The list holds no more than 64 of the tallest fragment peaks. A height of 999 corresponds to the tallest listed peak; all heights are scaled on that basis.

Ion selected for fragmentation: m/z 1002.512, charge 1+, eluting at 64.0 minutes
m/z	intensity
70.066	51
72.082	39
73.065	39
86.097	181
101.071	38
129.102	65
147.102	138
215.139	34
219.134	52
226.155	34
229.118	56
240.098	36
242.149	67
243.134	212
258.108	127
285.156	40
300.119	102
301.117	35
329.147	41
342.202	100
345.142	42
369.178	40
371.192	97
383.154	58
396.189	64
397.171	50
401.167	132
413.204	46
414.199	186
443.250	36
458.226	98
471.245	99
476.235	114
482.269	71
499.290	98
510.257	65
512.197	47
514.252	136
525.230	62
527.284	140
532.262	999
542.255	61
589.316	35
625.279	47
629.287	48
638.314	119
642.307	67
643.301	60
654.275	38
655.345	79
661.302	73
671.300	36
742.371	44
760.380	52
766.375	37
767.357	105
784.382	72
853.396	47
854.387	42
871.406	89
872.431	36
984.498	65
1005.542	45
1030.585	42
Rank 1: LEGNIQESL, high
Modifications: none
Matched intensity: 42%
Bond coverage: 6 of 8
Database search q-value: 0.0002
Species: Homo sapiens
Precursor neutral mass: 1001.505 Da
Identified fragments: 86.097: imm(L/I), 101.071: imm(Q), 215.139: a(2), 219.134: y(2), 243.134: b(2), 285.156: internal-GNI, 301.117: internal-EGN, 345.142: internal-QES, 371.192: internal-IQE, 396.189: b(4)-H2O, 397.171: b(4)-NH3, 414.199: b(4), 458.226: y(4)-H2O, 476.235: y(4), 499.290: a(5), 510.257: b(5)-NH3, 527.284: b(5), 589.316: y(5), 638.314: b(6)-NH3, 655.345: b(6), 742.371: y(7)-H2O, 760.380: y(7), 766.375: b(7)-H2O, 767.357: b(7)-NH3, 784.382: b(7), 853.396: b(8)-H2O, 854.387: b(8)-NH3, 871.406: b(8), 984.498: precursor-H2O

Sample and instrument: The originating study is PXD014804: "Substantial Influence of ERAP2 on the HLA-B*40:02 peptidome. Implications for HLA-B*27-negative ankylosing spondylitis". The sample was taken from Homo sapiens. Sample conditions: strain: HMy2.C1R transfected with HLA-B*40:02; material: B lymphoblastoid cells; extract: HLA class I-bound peptides (W6/32 immunoaffinity, acid elution). Proteolytic digestion was not part of the sample preparation. For these measurements the instrument was Q Exactive and fragmentation was done by HCD.